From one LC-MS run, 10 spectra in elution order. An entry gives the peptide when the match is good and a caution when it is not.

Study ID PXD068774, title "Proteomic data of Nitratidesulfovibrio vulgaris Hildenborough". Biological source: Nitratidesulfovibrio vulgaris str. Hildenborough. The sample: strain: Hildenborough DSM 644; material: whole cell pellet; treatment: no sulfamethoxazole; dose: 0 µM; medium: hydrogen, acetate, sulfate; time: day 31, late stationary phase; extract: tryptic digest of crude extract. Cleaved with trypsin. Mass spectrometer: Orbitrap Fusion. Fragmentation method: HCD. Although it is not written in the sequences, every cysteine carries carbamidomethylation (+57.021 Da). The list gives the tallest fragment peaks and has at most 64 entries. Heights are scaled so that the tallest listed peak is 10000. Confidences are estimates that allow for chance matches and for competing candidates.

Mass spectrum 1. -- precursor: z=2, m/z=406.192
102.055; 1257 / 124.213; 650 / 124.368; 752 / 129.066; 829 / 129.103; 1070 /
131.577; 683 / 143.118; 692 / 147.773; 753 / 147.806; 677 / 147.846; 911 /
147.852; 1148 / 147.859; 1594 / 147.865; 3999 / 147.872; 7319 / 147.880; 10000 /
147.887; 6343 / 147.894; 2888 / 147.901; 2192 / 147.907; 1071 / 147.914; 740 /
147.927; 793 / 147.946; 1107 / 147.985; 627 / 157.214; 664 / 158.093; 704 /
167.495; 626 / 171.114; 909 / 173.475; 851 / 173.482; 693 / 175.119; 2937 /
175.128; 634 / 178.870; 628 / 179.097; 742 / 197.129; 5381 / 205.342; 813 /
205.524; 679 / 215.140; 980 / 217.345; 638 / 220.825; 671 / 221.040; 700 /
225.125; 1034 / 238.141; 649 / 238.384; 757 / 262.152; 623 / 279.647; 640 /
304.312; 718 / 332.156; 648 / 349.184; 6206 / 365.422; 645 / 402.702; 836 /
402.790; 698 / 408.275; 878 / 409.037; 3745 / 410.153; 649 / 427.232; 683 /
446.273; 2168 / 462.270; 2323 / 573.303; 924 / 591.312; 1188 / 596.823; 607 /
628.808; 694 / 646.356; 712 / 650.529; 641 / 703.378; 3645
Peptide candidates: no peptide assigned

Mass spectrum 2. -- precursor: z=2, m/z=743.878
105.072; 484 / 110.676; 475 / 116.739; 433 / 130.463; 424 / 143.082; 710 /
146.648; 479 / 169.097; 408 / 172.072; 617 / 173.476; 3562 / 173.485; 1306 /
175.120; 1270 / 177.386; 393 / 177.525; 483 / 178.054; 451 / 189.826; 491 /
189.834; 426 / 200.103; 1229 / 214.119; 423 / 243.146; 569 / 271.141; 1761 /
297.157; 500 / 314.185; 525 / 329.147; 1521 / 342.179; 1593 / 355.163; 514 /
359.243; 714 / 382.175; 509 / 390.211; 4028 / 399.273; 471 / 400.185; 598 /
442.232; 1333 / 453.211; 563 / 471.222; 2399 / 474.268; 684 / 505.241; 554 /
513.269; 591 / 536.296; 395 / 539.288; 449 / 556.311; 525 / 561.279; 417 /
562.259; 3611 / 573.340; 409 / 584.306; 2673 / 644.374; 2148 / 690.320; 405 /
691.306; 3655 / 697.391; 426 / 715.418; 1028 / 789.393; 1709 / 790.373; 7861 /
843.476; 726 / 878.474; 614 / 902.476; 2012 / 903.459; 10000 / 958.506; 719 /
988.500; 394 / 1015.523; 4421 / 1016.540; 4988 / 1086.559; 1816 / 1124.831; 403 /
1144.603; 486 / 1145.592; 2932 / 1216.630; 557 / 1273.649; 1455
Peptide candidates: none found
Some peaks fit a peptide that may have been co-isolated: GNNDAGDQAAVDALR (2+, m/z 743.85): b2 at 172.072 | y1 at 175.120 | y3 at 359.243 | y4 at 474.268 | y5 at 573.340 | y6 at 644.374 | y10 at 1015.523 | y11 at 1086.559

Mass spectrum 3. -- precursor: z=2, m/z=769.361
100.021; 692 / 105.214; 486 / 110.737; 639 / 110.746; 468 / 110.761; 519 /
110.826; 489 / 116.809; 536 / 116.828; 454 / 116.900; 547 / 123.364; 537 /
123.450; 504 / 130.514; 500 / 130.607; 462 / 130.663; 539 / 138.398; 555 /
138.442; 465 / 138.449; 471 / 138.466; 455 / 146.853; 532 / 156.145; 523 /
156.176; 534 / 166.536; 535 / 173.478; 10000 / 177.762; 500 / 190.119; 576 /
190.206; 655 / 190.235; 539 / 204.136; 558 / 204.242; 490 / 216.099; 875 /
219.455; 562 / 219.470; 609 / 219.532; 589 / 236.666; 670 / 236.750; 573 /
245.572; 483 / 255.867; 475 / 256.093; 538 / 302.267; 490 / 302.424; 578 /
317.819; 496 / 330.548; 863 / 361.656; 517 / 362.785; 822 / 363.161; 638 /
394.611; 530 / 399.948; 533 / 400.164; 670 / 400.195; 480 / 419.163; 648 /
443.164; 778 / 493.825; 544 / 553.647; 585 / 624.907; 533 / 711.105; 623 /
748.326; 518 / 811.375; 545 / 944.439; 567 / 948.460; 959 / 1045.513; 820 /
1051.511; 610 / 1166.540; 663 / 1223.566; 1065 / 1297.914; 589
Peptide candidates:
1. SQVGPSFGNNFNNR [60%]
Peaks accounted for: b2 at 216.099 | y10 at 1166.540 | y11 at 1223.566

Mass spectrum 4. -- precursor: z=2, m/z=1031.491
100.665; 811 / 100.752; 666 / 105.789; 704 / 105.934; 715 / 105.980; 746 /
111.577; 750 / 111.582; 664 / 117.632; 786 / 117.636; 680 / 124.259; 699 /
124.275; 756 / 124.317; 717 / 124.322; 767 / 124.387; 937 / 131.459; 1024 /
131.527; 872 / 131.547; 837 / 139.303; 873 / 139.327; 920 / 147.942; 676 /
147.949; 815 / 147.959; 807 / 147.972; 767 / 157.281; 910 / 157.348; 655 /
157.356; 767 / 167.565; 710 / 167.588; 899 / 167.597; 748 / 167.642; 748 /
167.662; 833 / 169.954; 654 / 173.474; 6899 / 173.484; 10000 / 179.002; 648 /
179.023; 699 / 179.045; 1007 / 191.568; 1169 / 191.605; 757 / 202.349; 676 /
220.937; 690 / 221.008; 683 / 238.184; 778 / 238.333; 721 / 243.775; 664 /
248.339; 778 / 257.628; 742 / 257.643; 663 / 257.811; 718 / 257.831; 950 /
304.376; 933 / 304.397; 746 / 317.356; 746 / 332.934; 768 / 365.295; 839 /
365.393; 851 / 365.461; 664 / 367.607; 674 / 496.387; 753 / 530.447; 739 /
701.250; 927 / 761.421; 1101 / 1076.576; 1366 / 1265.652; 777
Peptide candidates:
1. ETNPDLNSDPAFPAVAFEK [60%]
Peaks accounted for: y7 at 761.421 | y10 at 1076.576

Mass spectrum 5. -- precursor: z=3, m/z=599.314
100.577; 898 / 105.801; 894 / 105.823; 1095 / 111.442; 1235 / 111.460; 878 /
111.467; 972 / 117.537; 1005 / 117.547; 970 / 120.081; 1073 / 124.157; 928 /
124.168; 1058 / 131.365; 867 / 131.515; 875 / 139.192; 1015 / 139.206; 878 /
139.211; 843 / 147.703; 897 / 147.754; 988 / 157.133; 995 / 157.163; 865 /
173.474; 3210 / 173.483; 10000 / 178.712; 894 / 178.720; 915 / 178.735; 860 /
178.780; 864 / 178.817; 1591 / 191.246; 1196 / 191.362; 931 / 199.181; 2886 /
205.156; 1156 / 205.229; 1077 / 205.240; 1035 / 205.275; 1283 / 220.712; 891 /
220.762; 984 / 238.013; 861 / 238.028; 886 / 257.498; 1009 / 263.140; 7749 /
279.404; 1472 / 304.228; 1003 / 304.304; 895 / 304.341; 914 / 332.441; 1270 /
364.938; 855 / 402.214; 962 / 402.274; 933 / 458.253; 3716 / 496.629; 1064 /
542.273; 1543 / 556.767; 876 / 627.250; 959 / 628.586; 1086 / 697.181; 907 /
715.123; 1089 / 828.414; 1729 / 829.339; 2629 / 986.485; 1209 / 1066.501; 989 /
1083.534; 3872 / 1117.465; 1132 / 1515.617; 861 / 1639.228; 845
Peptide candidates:
1. LLAAAMAAPSAGNAQPWR [60%]
Peaks accounted for: a2 at 199.181 | y3 at 458.253 | y10++ at 542.273 | y7 at 828.414 | y9 at 986.485 | y10 at 1083.534

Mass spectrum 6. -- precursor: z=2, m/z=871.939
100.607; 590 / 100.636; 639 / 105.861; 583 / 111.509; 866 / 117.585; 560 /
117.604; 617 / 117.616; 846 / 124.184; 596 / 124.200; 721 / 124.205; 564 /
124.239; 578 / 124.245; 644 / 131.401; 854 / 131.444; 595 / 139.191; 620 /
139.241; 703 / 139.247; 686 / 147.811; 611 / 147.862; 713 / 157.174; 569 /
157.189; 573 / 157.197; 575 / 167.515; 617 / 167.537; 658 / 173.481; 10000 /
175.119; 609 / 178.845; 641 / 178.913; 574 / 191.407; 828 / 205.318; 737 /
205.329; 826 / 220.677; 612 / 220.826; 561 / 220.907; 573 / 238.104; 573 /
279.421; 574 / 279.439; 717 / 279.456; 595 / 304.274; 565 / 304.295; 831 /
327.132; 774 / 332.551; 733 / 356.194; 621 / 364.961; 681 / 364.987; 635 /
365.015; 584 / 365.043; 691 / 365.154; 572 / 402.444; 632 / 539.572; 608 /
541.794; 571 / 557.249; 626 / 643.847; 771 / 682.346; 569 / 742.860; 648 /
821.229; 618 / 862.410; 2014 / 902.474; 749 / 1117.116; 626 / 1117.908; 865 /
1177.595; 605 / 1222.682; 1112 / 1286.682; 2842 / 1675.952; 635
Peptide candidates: no peptide assigned

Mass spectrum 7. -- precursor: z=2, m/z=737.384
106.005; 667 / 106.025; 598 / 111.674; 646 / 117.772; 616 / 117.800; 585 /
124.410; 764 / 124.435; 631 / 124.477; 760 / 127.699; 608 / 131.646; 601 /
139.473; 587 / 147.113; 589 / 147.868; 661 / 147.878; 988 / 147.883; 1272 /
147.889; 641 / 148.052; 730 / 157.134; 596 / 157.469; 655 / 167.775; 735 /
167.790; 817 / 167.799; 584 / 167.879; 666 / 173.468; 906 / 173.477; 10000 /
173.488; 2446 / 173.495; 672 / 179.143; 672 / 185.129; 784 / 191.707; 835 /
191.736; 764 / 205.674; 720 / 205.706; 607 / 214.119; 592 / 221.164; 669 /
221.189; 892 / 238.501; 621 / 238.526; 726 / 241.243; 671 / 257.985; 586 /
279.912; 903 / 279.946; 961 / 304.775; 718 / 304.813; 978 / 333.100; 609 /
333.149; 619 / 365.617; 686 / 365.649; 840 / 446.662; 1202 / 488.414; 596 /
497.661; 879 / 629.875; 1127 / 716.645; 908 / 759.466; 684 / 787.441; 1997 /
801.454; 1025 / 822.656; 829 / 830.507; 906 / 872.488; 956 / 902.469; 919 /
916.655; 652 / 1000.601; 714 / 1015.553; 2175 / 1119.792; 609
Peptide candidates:
1. STGNVIDPLAMIDK [80%]
Peaks accounted for: y1 at 147.113 | y7 at 787.441 | y8 at 902.469 | y9 at 1015.553

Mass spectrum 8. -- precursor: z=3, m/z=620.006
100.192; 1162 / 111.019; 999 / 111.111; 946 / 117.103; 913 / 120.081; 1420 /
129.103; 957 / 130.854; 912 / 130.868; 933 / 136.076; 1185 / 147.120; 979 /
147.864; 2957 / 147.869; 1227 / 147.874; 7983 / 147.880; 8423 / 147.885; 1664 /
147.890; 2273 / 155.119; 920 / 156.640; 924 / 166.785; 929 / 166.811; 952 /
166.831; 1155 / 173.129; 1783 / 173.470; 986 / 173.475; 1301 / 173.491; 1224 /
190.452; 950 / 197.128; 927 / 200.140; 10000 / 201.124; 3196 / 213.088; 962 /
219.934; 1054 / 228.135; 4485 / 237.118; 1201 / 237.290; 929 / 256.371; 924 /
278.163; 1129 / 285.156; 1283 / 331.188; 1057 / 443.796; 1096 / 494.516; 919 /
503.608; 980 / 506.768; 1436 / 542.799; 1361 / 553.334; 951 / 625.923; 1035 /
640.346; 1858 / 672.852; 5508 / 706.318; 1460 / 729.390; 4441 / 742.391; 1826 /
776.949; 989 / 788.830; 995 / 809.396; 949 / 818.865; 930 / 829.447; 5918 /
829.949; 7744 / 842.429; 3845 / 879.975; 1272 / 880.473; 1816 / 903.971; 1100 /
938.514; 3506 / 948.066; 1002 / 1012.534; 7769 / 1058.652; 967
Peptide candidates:
1. VTSLLAQLESLREENR [80%]
Peaks accounted for: a2 at 173.129 | b2 at 201.124 | y11++ at 672.852 | y12++ at 729.390 | y14++ at 829.447 | y14++ M+1 at 829.949 | y15++ at 879.975 | y15++ M+1 at 880.473 | b9-NH3 at 938.514

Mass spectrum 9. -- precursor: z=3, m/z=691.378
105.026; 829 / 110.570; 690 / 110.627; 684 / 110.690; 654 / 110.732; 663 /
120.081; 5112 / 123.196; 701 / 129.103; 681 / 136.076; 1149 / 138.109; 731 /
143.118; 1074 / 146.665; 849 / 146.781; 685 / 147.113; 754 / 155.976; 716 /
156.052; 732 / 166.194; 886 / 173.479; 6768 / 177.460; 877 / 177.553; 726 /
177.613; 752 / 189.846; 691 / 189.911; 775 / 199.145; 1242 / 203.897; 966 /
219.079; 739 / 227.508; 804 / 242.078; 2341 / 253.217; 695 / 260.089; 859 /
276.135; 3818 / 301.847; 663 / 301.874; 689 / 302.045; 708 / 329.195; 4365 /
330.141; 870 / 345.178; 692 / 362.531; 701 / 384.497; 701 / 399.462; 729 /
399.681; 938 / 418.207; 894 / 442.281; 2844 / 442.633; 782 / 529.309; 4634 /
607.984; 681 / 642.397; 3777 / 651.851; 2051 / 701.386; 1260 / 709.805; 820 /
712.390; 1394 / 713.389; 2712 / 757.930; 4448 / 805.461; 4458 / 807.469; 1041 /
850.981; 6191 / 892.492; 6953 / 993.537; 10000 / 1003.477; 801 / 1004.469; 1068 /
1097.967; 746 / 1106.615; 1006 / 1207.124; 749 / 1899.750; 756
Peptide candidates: unknown

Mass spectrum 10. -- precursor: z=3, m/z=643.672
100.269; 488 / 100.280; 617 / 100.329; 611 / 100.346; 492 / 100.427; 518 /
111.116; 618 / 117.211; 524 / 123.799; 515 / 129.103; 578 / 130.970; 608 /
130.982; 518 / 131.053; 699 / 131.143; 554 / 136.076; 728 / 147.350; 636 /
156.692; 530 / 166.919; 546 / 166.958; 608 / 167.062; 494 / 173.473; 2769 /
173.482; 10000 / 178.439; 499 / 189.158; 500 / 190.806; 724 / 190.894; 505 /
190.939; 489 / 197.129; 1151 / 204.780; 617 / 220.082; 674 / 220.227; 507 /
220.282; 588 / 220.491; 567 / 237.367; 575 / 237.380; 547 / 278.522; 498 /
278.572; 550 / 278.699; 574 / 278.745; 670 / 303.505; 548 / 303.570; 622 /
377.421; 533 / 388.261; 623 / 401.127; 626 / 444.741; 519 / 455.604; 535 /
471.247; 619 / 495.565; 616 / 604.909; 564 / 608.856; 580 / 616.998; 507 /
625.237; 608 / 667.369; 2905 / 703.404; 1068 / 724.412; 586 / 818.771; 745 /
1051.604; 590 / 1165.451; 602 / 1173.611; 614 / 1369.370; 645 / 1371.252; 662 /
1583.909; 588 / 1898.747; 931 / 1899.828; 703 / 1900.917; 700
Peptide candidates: no peptide assigned